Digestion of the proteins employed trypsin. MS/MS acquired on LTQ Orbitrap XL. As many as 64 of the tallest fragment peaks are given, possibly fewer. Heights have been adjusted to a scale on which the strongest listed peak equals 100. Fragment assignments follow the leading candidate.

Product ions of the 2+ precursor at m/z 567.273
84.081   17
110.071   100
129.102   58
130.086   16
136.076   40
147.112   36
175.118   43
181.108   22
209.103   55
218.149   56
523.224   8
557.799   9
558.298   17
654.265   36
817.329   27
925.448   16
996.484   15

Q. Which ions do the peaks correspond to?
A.
147.112 y1 +K
218.149 y2 +A
925.448 y8
996.484 y9 +A
209.103 b2 +HA
523.224 b5 +DQA
654.265 b6 +M
817.329 b7 +Y
129.102 y1-H2O
130.086 y1-NH3
181.108 a2
84.081 Imm-K-NH3
110.071 Imm-H
136.076 Imm-Y

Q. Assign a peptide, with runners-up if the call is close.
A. HADQAMYVAK (prob. 0.99)

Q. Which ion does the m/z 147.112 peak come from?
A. The signal at m/z 147.112 corresponds to y1, namely the last residue (K), charge 1+.